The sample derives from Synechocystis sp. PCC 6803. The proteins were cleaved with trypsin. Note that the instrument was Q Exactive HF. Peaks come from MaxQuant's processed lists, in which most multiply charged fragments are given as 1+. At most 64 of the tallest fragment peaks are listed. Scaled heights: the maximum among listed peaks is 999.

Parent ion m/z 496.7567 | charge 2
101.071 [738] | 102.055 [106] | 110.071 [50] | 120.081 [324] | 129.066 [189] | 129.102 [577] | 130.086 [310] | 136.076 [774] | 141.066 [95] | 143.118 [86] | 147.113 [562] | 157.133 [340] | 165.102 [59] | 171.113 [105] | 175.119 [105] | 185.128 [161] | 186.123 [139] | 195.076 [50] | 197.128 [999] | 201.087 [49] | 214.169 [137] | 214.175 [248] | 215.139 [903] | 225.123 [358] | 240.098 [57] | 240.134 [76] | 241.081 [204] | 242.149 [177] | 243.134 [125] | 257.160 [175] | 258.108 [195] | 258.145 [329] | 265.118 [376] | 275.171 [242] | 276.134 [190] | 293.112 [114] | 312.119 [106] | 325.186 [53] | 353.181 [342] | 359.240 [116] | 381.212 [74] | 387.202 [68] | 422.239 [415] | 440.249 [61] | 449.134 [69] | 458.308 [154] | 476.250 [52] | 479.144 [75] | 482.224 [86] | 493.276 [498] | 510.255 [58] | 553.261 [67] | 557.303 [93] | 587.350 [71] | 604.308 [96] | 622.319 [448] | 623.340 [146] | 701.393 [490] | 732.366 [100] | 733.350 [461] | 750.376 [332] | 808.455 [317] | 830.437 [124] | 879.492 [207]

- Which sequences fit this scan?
  ELQEAFQK
Confidence in the match: confident, 99%

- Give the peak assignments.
  147.113 (y1 +K); 275.171 (y2 +Q); 422.239 (y3 +F); 493.276 (y4 +A); 622.319 (y5 +E); 750.376 (y6 +Q); 243.134 (b2 +EL); 129.102 (y1-H2O); 130.086 (y1-NH3); 257.160 (y2-H2O); 258.145 (y2-NH3); 476.250 (y4-NH3); 604.308 (y5-H2O); 732.366 (y6-H2O); 733.350 (y6-NH3); 225.123 (b2-H2O); 353.181 (b3-H2O); 482.224 (b4-H2O); 553.261 (b5-H2O); 102.055 (a1); 215.139 (a2); 201.087 (internal EA); 240.098 (internal QE-H2O); 242.149 (internal LQ); 258.108 (internal QE); 276.134 (internal FQ); 101.071 (Imm-Q); 120.081 (Imm-F)

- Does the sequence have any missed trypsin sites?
  Missed cleavages: none.